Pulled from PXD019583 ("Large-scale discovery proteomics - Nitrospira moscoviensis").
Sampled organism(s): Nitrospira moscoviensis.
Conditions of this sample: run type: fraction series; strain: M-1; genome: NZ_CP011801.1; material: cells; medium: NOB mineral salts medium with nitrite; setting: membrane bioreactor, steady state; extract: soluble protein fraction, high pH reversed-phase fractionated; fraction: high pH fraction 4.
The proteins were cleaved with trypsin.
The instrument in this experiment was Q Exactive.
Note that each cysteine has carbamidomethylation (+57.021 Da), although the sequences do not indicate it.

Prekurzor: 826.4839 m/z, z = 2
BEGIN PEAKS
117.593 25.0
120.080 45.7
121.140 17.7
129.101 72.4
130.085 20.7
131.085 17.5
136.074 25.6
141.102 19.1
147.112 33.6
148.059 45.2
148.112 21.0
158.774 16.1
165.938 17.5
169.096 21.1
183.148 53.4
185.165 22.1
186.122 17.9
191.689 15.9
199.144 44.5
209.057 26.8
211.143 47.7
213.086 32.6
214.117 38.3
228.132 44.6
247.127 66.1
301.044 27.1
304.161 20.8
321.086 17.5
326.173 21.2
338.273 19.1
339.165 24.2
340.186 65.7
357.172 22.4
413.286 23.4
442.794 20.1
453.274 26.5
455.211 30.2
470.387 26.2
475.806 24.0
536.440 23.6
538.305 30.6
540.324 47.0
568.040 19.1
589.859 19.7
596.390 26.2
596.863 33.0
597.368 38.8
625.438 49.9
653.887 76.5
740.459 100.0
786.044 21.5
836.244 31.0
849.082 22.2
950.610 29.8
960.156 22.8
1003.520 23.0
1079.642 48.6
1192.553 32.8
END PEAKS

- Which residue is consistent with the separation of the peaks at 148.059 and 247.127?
  The difference is 99.068, which corresponds to valine (V), residue mass 99.068.

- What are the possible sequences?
  KKGVLVDPIELNVVE
Chance of being right: 0.99

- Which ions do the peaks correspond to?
  148.059 is y(1) | 247.127 is y(2) | 413.286 is b(4) | 625.438 is b(6) | 740.459 is b(7) | 950.610 is b(9) | 475.806 is b(9)^2+ | 1079.642 is b(10) | 540.324 is b(10)^2+ | 596.863 is b(11)^2+ | 653.887 is b(12)^2+ | 340.186 is internal-PIE | 455.211 is internal-DPIE | 597.368 is b(11)^2+ isotope

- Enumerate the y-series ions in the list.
  y1 and y2.

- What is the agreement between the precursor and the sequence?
  The m/z should be 826.4851 in theory, so the error is -1.4 ppm.

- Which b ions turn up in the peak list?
  b4, b6, b7, b9, b10, b11 and b12.

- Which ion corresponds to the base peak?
  At m/z 740.459 the ion is b(7), which denotes the first 7 residues (KKGVLVD), charge 1+.